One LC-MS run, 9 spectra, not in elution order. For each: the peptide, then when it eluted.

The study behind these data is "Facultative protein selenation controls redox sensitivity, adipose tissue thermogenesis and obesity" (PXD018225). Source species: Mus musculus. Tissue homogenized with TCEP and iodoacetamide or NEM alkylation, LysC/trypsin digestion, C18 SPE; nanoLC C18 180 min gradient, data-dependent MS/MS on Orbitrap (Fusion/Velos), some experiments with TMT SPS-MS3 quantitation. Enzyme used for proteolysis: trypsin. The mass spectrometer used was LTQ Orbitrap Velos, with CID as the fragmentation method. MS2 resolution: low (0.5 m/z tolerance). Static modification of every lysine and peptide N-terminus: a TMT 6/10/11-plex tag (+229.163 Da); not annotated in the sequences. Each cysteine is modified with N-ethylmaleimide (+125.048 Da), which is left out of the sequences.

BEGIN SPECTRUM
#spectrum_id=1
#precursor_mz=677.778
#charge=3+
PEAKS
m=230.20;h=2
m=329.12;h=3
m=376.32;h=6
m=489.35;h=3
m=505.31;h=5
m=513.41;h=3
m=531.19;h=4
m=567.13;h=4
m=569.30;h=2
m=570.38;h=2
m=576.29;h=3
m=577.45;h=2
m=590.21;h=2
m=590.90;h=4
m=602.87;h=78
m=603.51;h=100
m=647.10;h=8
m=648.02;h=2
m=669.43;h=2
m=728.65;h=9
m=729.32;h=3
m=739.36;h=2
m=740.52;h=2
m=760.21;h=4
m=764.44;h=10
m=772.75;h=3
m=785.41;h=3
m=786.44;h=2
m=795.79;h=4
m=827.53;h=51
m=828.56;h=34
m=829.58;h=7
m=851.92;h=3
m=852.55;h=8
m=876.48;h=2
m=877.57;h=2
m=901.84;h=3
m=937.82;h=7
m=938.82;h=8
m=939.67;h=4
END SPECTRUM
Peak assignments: [(376.32, "y1"), (489.35, "y2"), (827.53, "y5"), (760.21, "y11++"), (329.12, "b1"), (513.41, "b3"), (602.87, "b9++")]
Proposed sequence: VIAPLRLPDPQILK (prob. 99%)
tR = 90.5 min

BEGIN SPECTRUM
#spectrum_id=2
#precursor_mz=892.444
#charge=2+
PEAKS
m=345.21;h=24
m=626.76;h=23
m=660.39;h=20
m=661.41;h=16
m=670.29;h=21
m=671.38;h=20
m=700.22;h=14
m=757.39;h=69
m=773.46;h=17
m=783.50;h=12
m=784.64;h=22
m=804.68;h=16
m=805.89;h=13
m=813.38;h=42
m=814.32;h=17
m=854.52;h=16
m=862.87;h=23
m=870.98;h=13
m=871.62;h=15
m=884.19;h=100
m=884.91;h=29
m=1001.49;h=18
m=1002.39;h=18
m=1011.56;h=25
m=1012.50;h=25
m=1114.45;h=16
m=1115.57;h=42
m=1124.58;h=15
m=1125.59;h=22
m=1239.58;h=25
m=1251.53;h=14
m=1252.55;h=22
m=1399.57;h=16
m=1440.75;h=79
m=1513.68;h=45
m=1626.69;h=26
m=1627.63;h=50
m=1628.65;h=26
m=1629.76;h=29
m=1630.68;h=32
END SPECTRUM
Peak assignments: [(670.29, "y5"), (783.50, "y6"), (1011.56, "y7"), (1124.58, "y8"), (345.21, "b1"), (660.39, "b4"), (773.46, "b5"), (1001.49, "b6"), (1114.45, "b7"), (1251.53, "b8")]
Proposed sequence: DSNNLCLHFNPR (prob. 99%)
tR = 33.5 min

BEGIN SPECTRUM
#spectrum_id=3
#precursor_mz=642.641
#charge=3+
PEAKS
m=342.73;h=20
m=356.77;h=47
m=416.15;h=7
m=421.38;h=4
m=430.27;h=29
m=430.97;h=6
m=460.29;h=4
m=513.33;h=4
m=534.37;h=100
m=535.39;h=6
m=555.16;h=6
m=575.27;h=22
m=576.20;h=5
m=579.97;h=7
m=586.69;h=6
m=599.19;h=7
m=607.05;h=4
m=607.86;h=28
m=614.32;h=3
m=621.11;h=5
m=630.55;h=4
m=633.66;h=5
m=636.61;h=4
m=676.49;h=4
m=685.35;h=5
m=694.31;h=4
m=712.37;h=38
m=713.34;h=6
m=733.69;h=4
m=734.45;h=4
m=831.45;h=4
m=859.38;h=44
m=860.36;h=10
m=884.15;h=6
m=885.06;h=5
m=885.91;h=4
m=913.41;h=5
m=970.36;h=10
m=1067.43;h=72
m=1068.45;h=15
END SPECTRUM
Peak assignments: [(513.33, "y4"), (685.35, "y6"), (913.41, "y7"), (970.36, "y8"), (1067.43, "y9"), (534.37, "y9++"), (607.86, "y10++"), (676.49, "y11++"), (460.29, "b2"), (575.27, "b3"), (712.37, "b4"), (356.77, "b4++"), (859.38, "b5"), (430.27, "b5++"), (694.31, "b4-H2O"), (576.20, "b3 iso1"), (713.34, "b4 iso1"), (860.36, "b5 iso1"), (1068.45, "y9 iso1")]
Proposed sequence: TEDHFPGCGDRPQL (prob. 99%)
tR = 33.0 min

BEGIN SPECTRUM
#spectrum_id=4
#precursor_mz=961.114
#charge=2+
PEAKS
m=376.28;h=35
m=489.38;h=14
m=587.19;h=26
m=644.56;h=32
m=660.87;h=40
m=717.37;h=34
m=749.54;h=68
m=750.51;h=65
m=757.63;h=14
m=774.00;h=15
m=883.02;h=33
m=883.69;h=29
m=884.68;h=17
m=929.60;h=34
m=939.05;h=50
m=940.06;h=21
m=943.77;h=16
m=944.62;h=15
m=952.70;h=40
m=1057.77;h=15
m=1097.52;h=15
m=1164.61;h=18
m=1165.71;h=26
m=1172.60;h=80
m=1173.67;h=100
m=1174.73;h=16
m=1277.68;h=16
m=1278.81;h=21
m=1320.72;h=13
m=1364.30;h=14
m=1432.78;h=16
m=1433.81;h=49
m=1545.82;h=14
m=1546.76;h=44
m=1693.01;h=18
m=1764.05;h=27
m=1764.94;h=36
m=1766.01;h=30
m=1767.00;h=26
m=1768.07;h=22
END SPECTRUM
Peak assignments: [(376.28, "y1"), (489.38, "y2"), (749.54, "y4"), (1164.61, "y8"), (1277.68, "y9"), (644.56, "b2"), (757.63, "b3"), (943.77, "b5"), (1057.77, "b6"), (1172.60, "b7"), (587.19, "b7++"), (660.87, "b8++"), (1432.78, "b9"), (1545.82, "b10")]
Proposed sequence: GKISVNDFIIK (prob. 99%)
tR = 61.4 min

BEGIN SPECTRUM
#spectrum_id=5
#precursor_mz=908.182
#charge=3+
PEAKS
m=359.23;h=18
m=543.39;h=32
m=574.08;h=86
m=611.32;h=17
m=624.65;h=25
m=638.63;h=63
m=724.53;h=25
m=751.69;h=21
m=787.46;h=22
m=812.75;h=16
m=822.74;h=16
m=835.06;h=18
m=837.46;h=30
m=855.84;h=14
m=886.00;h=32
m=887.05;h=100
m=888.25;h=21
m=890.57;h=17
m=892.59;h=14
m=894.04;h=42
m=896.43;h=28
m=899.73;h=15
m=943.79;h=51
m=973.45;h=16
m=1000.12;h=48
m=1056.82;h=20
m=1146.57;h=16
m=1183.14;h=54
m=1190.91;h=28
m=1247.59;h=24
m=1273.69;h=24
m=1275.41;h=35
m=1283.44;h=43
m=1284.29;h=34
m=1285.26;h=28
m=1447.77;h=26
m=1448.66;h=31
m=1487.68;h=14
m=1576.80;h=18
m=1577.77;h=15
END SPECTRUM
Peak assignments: [(359.23, "y3"), (611.32, "y5"), (837.46, "y7"), (1447.77, "y13"), (1576.80, "y14"), (1190.91, "y19++"), (543.39, "b3"), (574.08, "b6++"), (638.63, "b7++"), (751.69, "b9++"), (822.74, "b11++"), (887.05, "b12++"), (943.79, "b13++"), (1000.12, "b14++"), (1056.82, "b15++"), (1183.14, "b17++"), (812.75, "b18+++"), (724.53, "y13++ or y6"), (1577.77, "y14 iso1")]
Proposed sequence: LSIMKDEPEAAELILHDALR (prob. 99%)
tR = 104.4 min

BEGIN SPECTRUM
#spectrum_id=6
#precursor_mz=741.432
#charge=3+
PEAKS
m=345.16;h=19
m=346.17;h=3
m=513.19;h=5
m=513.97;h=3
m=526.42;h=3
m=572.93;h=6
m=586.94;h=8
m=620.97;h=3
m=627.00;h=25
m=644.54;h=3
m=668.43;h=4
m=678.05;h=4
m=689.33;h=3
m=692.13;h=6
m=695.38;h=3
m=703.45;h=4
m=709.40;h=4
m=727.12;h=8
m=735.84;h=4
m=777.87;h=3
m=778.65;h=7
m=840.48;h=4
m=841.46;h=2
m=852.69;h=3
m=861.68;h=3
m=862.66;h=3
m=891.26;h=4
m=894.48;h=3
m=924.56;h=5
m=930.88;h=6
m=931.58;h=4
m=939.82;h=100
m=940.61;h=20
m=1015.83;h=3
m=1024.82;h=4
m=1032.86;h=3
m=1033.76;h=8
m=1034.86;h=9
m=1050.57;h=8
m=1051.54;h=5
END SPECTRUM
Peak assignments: [(703.45, "y6"), (840.48, "y7"), (1050.57, "y9"), (891.26, "y13++"), (939.82, "y14++"), (345.16, "b1"), (668.43, "b4"), (586.94, "b6++"), (924.56, "b12++"), (627.00, "y14+++ or b7-NH3++"), (841.46, "y7 iso1"), (1051.54, "y9 iso1")]
Proposed sequence: DPPEKFPLHTINTVR (prob. 99%)
tR = 32.0 min

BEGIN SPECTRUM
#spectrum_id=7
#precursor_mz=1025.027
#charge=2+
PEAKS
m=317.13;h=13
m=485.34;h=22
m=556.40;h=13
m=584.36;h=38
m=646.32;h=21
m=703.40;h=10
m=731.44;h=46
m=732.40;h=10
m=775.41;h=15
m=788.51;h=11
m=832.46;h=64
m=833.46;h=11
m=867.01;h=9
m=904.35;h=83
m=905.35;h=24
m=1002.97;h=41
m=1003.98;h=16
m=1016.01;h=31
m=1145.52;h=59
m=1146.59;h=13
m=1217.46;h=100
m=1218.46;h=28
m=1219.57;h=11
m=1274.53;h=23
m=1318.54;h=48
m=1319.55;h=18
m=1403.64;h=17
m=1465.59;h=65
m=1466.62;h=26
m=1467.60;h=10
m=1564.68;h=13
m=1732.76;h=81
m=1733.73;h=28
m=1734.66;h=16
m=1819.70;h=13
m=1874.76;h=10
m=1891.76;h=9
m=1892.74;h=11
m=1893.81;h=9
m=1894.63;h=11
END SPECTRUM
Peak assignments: [(646.32, "y5"), (775.41, "y6"), (904.35, "y7"), (1217.46, "y10"), (1318.54, "y11"), (1465.59, "y12"), (1564.68, "y13"), (1732.76, "y15"), (867.01, "y15++"), (317.13, "b1"), (485.34, "b3"), (584.36, "b4"), (731.44, "b5"), (832.46, "b6"), (1145.52, "b9"), (1274.53, "b10"), (1403.64, "b11"), (1874.76, "b15"), (556.40, "a4"), (703.40, "a5"), (1016.01, "p-H2O++"), (732.40, "b5 iso1"), (833.46, "b6 iso1"), (905.35, "y7 iso1"), (1146.59, "b9 iso1"), (1218.46, "y10 iso1"), (1319.55, "y11 iso1"), (1466.62, "y12 iso1"), (1733.73, "y15 iso1")]
Proposed sequence: SPAVFTPTDEETIQER (prob. 99%)
tR = 36.1 min

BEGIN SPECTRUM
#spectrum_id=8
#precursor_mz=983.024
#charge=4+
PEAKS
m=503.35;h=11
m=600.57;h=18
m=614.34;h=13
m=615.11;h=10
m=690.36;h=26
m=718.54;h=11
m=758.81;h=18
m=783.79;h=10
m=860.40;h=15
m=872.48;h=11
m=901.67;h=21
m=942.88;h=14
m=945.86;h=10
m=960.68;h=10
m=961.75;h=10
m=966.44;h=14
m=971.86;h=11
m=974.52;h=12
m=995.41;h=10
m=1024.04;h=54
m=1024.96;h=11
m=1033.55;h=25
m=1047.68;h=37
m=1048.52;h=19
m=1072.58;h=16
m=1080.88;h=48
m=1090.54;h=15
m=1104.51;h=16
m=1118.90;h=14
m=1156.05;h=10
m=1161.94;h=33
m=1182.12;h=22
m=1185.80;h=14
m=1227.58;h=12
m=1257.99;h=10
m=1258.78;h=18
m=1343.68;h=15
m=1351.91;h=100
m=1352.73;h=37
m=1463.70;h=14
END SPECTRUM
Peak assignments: [(690.36, "y4"), (860.40, "y6"), (1104.51, "y8"), (1182.12, "y17++"), (1351.91, "y20++"), (901.67, "y20+++"), (966.44, "y22+++"), (718.54, "b4"), (1033.55, "b7"), (1090.54, "b8"), (1227.58, "b9"), (614.34, "b9++"), (1185.80, "b17++"), (1024.04, "b23+++"), (1047.68, "b24+++"), (1080.88, "b25+++"), (1161.94, "b27+++"), (1072.58, "b15++ or b8-H2O")]
Proposed sequence: YLIVVTDGHPLEGYKEPCGGLEDAVNEAK (prob. 99%)
tR = 91.4 min

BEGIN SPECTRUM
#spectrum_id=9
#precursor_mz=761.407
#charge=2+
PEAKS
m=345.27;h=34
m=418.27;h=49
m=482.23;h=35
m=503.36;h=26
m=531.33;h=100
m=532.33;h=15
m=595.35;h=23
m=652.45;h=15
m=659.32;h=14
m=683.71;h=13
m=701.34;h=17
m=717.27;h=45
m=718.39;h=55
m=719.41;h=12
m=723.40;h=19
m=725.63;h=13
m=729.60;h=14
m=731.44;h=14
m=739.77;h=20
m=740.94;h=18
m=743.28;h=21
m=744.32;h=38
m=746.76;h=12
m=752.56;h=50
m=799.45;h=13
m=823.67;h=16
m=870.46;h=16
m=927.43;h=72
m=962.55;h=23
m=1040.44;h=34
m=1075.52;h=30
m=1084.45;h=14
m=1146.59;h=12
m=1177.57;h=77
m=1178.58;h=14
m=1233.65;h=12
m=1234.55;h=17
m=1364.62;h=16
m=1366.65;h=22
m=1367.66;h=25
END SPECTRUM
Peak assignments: [(723.40, "y6"), (870.46, "y7"), (927.43, "y8"), (1040.44, "y9"), (1177.57, "y10"), (345.27, "b1"), (482.23, "b2"), (595.35, "b3"), (652.45, "b4"), (799.45, "b5"), (962.55, "b6"), (1075.52, "b7"), (1146.59, "b8"), (752.56, "p-H2O++"), (1178.58, "y10 iso1")]
Proposed sequence: DHLGFYIANSR (prob. 99%)
tR = 26.5 min